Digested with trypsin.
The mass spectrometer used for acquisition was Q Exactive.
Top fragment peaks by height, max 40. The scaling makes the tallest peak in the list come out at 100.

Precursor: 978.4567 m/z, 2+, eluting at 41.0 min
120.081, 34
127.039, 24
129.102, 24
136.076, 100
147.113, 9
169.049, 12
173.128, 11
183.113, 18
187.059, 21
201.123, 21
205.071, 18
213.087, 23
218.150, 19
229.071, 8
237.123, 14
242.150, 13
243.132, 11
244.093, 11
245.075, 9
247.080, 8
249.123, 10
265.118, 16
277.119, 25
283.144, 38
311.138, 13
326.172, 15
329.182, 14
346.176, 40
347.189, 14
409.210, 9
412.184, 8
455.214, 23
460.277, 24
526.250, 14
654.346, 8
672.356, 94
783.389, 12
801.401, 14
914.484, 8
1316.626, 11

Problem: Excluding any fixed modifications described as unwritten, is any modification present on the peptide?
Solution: Negative.

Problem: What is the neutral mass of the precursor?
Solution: Result 1954.899 Da; calc: (m/z − 1.00728) × 2.

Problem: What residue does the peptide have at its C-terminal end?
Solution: Lysine (K).

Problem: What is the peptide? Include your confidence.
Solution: VTYFEGTDELEPDLEAK [99%]

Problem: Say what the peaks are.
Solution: 147.113 -> y1; 218.150 -> y2; 460.277 -> y4; 672.356 -> y6; 801.401 -> y7; 914.484 -> y8; 1316.626 -> y12; 201.123 -> b2; 129.102 -> y1-H2O; 329.182 -> y3-H2O; 654.346 -> y6-H2O; 783.389 -> y7-H2O; 183.113 -> b2-H2O; 346.176 -> b3-H2O; 173.128 -> a2; 213.087 -> PD internal; 237.123 -> TY-CO internal; 249.123 -> FE-CO internal; 265.118 -> TY internal; 277.119 -> FE internal; 283.144 -> YF-CO internal; 311.138 -> YF internal; 326.172 -> PDL internal; 455.214 -> LEPD internal; 526.250 -> PDLEA internal; 120.081 -> immonium F; 136.076 -> immonium Y

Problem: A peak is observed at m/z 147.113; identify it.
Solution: m/z 147.113 is due to y1, that is, the last residue (K), charge 1+.

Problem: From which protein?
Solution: Alanine--tRNA ligase (ALA1, A0A177DPC1, Alternaria alternata), residues 140 to 156.

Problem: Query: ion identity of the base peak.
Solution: m/z 136.076 is identified as immonium Y, representing the immonium ion of tyrosine.

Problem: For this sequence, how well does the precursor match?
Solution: Taking 978.4597 as the calculated m/z, the error equals -3.0 ppm.